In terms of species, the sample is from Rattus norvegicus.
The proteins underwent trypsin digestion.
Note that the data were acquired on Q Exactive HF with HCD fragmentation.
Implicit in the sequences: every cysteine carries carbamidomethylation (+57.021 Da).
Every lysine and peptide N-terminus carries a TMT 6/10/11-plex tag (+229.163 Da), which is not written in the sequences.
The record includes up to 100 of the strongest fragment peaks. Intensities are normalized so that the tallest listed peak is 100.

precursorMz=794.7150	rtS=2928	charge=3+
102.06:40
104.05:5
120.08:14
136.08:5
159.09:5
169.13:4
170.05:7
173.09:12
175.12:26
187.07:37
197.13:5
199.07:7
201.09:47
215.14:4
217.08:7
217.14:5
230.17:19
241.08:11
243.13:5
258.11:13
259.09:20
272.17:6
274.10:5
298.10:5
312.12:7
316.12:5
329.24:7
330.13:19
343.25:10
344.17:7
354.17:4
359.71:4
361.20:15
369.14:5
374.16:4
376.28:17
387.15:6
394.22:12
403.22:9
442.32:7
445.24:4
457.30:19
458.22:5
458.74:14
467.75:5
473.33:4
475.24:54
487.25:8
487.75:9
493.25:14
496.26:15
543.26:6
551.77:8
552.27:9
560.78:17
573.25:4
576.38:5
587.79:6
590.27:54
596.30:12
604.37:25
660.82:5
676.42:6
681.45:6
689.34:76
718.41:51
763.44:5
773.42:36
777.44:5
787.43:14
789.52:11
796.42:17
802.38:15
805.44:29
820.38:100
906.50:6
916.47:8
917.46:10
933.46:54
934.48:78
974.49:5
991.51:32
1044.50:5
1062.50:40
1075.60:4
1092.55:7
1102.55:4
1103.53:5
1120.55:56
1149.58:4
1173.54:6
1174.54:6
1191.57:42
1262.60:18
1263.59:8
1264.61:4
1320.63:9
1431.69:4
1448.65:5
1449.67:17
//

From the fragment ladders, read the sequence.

Charge 3+ and m/z 794.7150 put the neutral mass of the precursor at 2381.123 Da.

y ions read from the C-terminal end; the starting point is water plus a proton (19.018):
y1 175.12: +156.10 = R
y2 361.20: +186.08 = W
y3 475.24: +114.04 = N
y4 590.27: +115.03 = D
y5 689.34: +99.07 = V
y6 820.38: +131.04 = M
y7 933.46: +113.08 = L/I
y8 1062.50: +129.04 = E
y? 1448.65: +386.15 = an unread stretch
Delta (MH+ - last y): 933.48 = an unread stretch

b series | from N-terminus | start H+ (1.007):
b1 343.25: +342.24 = L/I with the terminal +229.16
b2 457.30: +114.05 = N
b3 604.37: +147.07 = F
b4 718.41: +114.04 = N
b5 805.44: +87.03 = S
b6 934.48: +129.04 = E
b7 991.51: +57.03 = G
b8 1120.55: +129.04 = E
b10 1320.63: +200.08 = a gap that may be A + E (this step gives no order)
b11 1449.67: +129.04 = E

The steps fix LNFNSEGE{200.08}ELMVDNWR, where a mass stands for residues that they leave open. L stands for leucine or isoleucine, which have the same mass.

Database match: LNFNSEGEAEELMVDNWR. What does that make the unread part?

The gap of 200.08 is AE, calculated 200.080.
Peptide mass: 2381.116 Da (calculated).

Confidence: 99%
Marked peaks: 102.06 = immonium E, 104.05 = immonium M, 120.08 = immonium F, 159.09 = immonium W, 173.09 = int. EA-CO, 175.12 = y1, 187.07 = int. EG, 199.07 = int. SE-H2O, 201.09 = int. EA, 215.14 = int. EL-CO, 217.08 = int. SE, 230.17 = whole tag, 241.08 = int. EE-H2O, 243.13 = int. EL, 258.11 = int. GEA, 259.09 = int. EE, 274.10 = int. SEG, 298.10 = int. EGE-H2O, 312.12 = int. EAE-H2O, 316.12 = int. EGE, 330.13 = int. EAE, 343.25 = b1, 344.17 = y2-NH3, 361.20 = y2, 387.15 = int. EGEA, 457.30 = b2, 458.22 = y3-NH3, 475.24 = y3, 573.25 = y4-NH3, 576.38 = a3, 590.27 = y4, 604.37 = b3, 689.34 = y5, 718.41 = b4, 777.44 = a5, 787.43 = b5-H2O, 805.44 = b5, 820.38 = y6, 906.50 = a6, 916.47 = b6-H2O, 917.46 = b6-NH3, 933.46 = y7, 934.48 = b6, 991.51 = b7, 1044.50 = y8-H2O, 1062.50 = y8, 1092.55 = a8, 1120.55 = b8, 1173.54 = y9-H2O, 1191.57 = precursor 2+, 1320.63 = b10, 1448.65 = y12, 1449.67 = b11